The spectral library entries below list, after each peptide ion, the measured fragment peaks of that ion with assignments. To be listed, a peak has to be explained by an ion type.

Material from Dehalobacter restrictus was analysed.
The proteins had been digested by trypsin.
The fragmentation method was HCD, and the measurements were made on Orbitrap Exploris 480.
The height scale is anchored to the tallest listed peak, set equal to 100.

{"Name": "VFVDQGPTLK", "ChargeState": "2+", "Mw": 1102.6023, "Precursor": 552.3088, "peak_mz": [120.081,129.102,130.086,147.113,197.129,215.139,219.149,247.145,256.129,260.198,458.297,515.319,625.366,626.352,643.377,741.381,758.404,839.464,857.472,1004.541], "RelativeIntensity": [96,21,13,22,3,3,100,45,3,5,13,26,6,17,23,4,57,3,77,20], "ion": ["immonium F","y1-H2O","y1-NH3","y1","TL-H2O internal","TL internal","a2","b2","GPT internal","y2","y4","y5","y6-H2O","y6-NH3","y6","y7-NH3","y7","y8-H2O","y8","y9"]}
Confidence: 0.99

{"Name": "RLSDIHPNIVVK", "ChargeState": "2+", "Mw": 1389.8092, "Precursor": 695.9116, "peak_mz": [110.071,129.102,130.086,147.113,212.103,223.156,246.182,251.151,325.187,345.248,361.700,424.255,467.249,472.248,523.791,573.325,585.333,622.858,669.429,687.403,687.902,722.394,1018.585,1046.576,1117.648,1145.640], "RelativeIntensity": [29,25,16,32,12,20,16,78,19,7,9,10,86,32,100,66,7,14,19,6,6,63,8,7,7,10], "ion": ["immonium H","y1-H2O","y1-NH3","y1","PN internal","IH-CO internal","y2","IH internal","PNI internal","y3","b6++","PNIV internal","b8++","b4","b9++","b10++","b5","b11++","y6","prec-NH3++","prec-NH3++ iso1","b6","a9","b9","a10","b10"]}
Confidence: 0.99

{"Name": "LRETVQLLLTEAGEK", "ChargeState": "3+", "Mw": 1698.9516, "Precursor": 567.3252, "peak_mz": [129.066,129.102,130.086,147.113,187.144,197.129,199.181,201.124,215.139,227.176,228.134,231.098,258.145,333.177,364.209,404.214,420.750,500.282,515.248,533.256,571.356,599.351,634.304,699.415,727.409,729.381,747.387,812.498,840.493,860.472,925.581,953.577,973.556], "RelativeIntensity": [9,31,16,28,10,12,34,9,18,20,7,11,7,20,17,40,11,23,9,23,14,48,84,11,100,8,99,37,84,42,9,28,17], "ion": ["AG internal","y1-H2O","y1-NH3","y1","LT-CO internal","LT-H2O internal","LL-CO internal","TV internal","LT internal","LL internal","VQ internal","ET internal","y2-H2O","y3","b6++","y4","b7++","b4","y5-H2O","y5","a5","b5","y6","a6","b6","y7-H2O","y7","a7","b7","y8","a8","b8","y9"]}
Confidence: 0.99

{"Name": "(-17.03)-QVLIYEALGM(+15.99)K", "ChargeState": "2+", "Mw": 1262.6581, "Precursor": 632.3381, "peak_mz": [129.102,130.086,136.076,147.113,183.113,287.172,294.150,296.198,324.192,351.170,364.151,400.256,409.281,437.276,464.254,471.292,535.291,600.335,646.321,664.333,763.398,827.396,876.482,940.480], "RelativeIntensity": [26,14,36,27,12,20,11,9,43,34,18,16,23,22,18,27,31,30,7,33,100,94,15,10], "ion": ["y1-H2O","y1-NH3","immonium Y","y1","a2","y3-CH4SO","y2","a3","b3","y3","YEA internal","y4-CH4SO","a4","b4","y4","y5-CH4SO","y5","b5","y6-H2O","y6","y7-CH4SO","y7","y8-CH4SO","y8"]}
Confidence: 0.99

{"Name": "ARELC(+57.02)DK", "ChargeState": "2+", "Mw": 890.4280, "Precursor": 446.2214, "peak_mz": [112.087,129.102,130.086,133.043,147.113,211.119,228.146,244.129,245.113,262.140,329.193,340.162,357.188,402.191,422.170,437.214,437.708,442.277,470.272,535.256,602.308,630.302,646.286,664.296,745.329,803.373], "RelativeIntensity": [6,80,58,23,63,21,8,7,6,31,8,15,24,6,16,8,8,22,49,7,26,31,6,16,100,5], "ion": ["immonium R-NH3","y1-H2O","y1-NH3","immonium C(cam)","y1","b2-NH3","b2","y2-H2O","y2-NH3","y2","a3","b3-NH3","b3","y6-NH3++","y3","prec-H2O++","prec-NH3++","a4","b4","y4","a5","b5","y5-H2O","y5","b6","y6-NH3"]}
Confidence: 0.99